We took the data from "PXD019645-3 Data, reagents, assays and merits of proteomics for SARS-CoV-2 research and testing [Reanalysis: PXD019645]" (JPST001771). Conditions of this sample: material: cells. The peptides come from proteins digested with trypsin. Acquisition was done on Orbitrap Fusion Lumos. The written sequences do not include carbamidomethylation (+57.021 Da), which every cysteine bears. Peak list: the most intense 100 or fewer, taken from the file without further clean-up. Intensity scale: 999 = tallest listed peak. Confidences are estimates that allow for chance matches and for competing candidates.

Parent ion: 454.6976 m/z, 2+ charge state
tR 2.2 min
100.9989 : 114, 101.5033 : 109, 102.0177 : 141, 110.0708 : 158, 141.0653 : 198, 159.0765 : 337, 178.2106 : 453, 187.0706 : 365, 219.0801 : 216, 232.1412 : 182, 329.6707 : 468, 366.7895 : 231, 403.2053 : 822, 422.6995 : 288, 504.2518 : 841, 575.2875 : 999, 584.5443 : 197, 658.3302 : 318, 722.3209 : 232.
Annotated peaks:
159.0765 a2
187.0706 b2
219.0801 M[Oxidation]A internal
232.1412 y2
403.2053 y4
422.6995 precursor-CH4SO^2
504.2518 y5
575.2875 y6
722.3209 y7
Putative peptide: GEM[Oxidation]ATGNGR (high)
Mods: oxidation on M3
Calculated monoisotopic mass: 907.3818 Da
Explained intensity: 64%
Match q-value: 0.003
Observed mass: 907.381 Da